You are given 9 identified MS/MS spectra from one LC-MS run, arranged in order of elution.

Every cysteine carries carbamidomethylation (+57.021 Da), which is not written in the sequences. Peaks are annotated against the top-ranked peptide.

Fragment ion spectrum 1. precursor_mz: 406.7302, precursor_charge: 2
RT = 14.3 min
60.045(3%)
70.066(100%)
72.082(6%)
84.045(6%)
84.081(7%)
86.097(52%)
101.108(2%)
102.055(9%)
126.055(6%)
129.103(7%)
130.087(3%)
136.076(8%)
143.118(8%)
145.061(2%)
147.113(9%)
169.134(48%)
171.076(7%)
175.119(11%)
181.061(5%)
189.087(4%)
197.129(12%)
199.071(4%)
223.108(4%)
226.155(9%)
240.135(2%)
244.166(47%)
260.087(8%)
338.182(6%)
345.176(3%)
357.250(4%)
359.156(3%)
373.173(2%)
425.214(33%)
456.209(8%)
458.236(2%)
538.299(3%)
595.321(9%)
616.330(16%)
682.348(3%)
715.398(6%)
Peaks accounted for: 147.113 y1, 244.166 y2, 357.250 y3, 260.087 b3, 359.156 b4, 456.209 b5, 129.103 y1-18, 130.087 y1-17, 226.155 y2-18, 145.061 a2, 169.134 int(VP-28), 197.129 int(VP), 60.045 imm. S, 70.066 imm. P, 72.082 imm. V, 84.081 imm. K-17, 86.097 imm. L/I, 101.108 imm. K
Top candidate: GDSVPIPK
Conf.: good
Close rivals: PVSGDIPK (speculative)
The fragments do not clearly separate these candidates.
Likely interfering peptide: ESGLSYR (2+), giving 175.119 y1, 338.182 y2, 425.214 y3, 538.299 y4, 595.321 y5, 682.348 y6

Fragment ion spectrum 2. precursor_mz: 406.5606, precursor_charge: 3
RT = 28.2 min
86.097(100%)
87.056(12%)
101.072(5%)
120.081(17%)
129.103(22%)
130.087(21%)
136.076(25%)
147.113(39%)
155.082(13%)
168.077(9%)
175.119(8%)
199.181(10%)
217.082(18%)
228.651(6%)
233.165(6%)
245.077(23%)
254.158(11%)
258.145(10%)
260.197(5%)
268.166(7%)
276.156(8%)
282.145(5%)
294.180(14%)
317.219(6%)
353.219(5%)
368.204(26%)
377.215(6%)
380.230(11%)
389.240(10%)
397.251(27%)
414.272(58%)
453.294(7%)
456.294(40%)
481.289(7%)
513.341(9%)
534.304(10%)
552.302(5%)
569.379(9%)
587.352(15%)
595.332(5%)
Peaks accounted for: 147.113 y1, 276.156 y2, 389.240 y3, 552.302 y4, 254.158 b2, 368.204 b3, 481.289 b4, 595.332 b5, 129.103 y1-18, 130.087 y1-17, 258.145 y2-18, 453.294 a4, 86.097 imm. L/I, 87.056 imm. N, 136.076 imm. Y
Top candidate: RPNLNAYLEK
Conf.: firm
Close rivals: nothing close

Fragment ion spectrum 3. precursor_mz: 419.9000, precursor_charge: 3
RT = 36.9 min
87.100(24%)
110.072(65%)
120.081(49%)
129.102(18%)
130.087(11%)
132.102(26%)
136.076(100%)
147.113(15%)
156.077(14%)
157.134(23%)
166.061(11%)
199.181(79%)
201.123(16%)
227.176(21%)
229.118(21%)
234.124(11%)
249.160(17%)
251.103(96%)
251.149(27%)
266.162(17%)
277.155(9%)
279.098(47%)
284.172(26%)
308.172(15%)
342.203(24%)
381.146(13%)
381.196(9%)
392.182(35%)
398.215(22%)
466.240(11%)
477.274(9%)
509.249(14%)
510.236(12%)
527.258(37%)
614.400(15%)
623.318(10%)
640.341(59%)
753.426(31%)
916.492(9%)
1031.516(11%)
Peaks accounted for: 147.113 y1, 284.172 y2, 398.215 y3, 527.258 y4, 640.341 y5, 753.426 y6, 916.492 y7, 1031.516 y8, 227.176 b2, 342.203 b3, 129.102 y1-18, 130.087 y1-17, 266.162 y2-18, 509.249 y4-18, 510.236 y4-17, 623.318 y5-17, 199.181 a2, 201.123 int(ID-28), 229.118 int(ID), 249.160 int(YL-28), 251.103 int(DY-28), 277.155 int(YL), 279.098 int(DY), 392.182 int(IDY), 110.072 imm. H, 136.076 imm. Y
Top candidate: IIDYLIENHK
Conf.: firm
Close rivals: nothing close

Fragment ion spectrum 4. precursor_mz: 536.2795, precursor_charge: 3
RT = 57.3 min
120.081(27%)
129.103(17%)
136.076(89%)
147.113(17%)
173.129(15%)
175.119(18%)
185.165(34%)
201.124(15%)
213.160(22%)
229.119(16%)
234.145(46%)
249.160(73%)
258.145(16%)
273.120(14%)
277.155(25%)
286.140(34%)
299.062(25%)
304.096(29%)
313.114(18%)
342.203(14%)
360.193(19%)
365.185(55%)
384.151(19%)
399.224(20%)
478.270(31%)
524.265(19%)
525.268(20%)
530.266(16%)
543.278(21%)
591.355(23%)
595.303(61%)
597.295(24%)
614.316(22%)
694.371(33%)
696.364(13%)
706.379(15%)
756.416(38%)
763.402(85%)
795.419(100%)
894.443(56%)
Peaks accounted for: 147.113 y1, 234.145 y2, 365.185 y3, 478.270 y4, 591.355 y5, 706.379 y6, 763.402 y7, 894.443 y8, 213.160 b2, 342.203 b3, 543.278 b5, 614.316 b6, 129.103 y1-18, 524.265 y10-17^2, 525.268 b5-18, 696.364 b7-17, 185.165 a2, 201.124 int(VE-28), 229.119 int(VE), 258.145 int(SAV), 273.120 int(NSA), 286.140 int(GDL), 304.096 int(MGD), 399.224 int(GDLL)
Top candidate: LVENSAVMGDLLMSK
Conf.: firm
Close rivals: nothing close

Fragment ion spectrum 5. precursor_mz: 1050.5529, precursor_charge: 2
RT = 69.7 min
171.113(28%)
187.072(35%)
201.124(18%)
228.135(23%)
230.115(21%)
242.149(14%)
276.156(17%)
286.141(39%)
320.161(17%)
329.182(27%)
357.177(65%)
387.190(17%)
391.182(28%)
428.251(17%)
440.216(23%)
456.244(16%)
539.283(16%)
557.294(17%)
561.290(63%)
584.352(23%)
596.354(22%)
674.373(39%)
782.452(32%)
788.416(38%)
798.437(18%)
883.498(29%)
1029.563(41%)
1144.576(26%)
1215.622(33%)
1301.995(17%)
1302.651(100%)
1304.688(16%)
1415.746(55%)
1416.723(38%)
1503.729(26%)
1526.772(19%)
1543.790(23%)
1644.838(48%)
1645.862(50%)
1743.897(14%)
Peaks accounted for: 276.156 y2, 391.182 y3, 561.290 y5, 674.373 y6, 788.416 y7, 1029.563 y9, 1144.576 y10, 1215.622 y11, 1302.651 y12, 1415.746 y13, 1543.790 y14, 1644.838 y15, 1743.897 y16, 171.113 b2, 228.135 b3, 357.177 b4, 456.244 b5, 557.294 b6, 798.437 b8, 1526.772 y14-17, 539.283 b6-18, 329.182 a4, 428.251 a5, 187.072 int(GE), 201.124 int(VT), 230.115 int(TQ), 242.149 int(QL), 286.141 int(VGE), 387.190 int(GEVT)
Top candidate: AVGEVTQLSADLQNLGLDEK
Conf.: good
Close rivals: nothing close

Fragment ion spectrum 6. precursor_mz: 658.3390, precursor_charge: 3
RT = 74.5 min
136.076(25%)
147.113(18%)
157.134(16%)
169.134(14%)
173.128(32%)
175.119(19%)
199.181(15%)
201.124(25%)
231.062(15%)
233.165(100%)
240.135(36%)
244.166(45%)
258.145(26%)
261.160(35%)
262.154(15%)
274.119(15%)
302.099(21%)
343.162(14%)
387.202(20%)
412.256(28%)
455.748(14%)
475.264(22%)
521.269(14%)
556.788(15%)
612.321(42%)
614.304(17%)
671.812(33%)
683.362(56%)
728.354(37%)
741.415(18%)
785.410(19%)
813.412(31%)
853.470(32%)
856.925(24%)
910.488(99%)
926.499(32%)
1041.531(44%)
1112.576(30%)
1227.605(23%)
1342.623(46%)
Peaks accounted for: 175.119 y1, 262.154 y2, 475.264 y4, 612.321 y5, 683.362 y6, 853.470 y8, 910.488 y9, 455.748 y9^2, 1041.531 y10, 521.269 y10^2, 1112.576 y11, 556.788 y11^2, 1227.605 y12, 614.304 y12^2, 1342.623 y13, 671.812 y13^2, 728.354 y14^2, 856.925 y17^2, 261.160 b2, 387.202 b4-18, 233.165 a2, 173.128 int(SL-28), 201.124 int(SL), 231.062 int(DD), 240.135 int(GSL-18), 258.145 int(GSL), 302.099 int(DDA)
Top candidate: LFGSLIDDAMGGIAHNVSR
Conf.: firm
Close rivals: nothing close

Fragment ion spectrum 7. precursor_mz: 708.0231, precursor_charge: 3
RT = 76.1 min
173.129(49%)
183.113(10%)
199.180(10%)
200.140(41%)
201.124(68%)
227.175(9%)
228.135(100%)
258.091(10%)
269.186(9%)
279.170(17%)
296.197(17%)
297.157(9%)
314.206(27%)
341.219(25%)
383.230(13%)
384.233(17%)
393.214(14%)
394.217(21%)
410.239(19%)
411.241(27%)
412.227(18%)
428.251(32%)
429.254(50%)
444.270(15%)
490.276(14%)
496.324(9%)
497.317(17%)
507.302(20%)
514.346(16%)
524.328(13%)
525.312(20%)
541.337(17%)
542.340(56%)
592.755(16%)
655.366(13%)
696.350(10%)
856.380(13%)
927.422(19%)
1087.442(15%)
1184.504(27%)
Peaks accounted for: 696.350 y5, 856.380 y6, 927.422 y7, 1087.442 y8, 1184.504 y9, 592.755 y9^2, 227.175 b2, 655.366 b6, 384.233 y3-18, 199.180 a2
Top candidate: LLEAIDIVAPCACYMLNR
Conf.: good
Close rivals: nothing close

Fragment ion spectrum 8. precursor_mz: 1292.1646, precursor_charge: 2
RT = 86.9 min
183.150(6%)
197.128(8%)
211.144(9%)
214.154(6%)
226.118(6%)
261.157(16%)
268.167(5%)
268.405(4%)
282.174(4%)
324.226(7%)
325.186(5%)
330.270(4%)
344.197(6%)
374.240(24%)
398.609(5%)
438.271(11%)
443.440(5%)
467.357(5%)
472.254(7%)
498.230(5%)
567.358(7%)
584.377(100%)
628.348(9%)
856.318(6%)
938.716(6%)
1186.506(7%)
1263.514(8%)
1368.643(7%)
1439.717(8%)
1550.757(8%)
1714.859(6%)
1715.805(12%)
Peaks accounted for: 261.157 y2, 374.240 y3, 584.377 y5, 1439.717 y12, 1714.859 y14, 438.271 b5, 567.358 y5-17, 1550.757 y13-17, 214.154 a3, 183.150 int(PI-28), 197.128 int(PV), 211.144 int(PI), 226.118 int(GAP), 268.167 int(APV), 324.226 int(PIL), 325.186 int(GAPV), 344.197 int(PVF), 628.348 int(PVFGNL)
Top candidate: LGAPVFGNLFQAEYDDYVPILNK
Conf.: good
Close rivals: nothing close

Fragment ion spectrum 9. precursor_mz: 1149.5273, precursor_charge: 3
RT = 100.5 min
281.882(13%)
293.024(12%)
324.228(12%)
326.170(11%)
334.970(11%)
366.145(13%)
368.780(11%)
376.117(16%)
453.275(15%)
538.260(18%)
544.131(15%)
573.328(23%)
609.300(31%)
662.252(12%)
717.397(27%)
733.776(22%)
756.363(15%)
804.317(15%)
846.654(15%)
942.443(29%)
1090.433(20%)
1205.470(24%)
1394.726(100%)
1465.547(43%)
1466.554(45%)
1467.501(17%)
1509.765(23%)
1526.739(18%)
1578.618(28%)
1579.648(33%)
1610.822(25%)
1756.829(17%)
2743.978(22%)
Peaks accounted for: 538.260 y4, 609.300 y5, 756.363 y6, 942.443 y7, 1394.726 y11, 804.317 b7, 1090.433 b10, 1205.470 b11, 1465.547 b13, 1578.618 b14, 324.228 int(PLL), 376.117 int(DME), 1466.554 b13 isotope
Top candidate: SHFTDSETGQDMEIIETMPLLEWFANNYK
Conf.: good
Close rivals: nothing close

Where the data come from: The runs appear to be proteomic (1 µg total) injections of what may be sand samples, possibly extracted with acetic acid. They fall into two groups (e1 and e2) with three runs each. The peptides come from proteins digested with trypsin. The fragments were produced by HCD.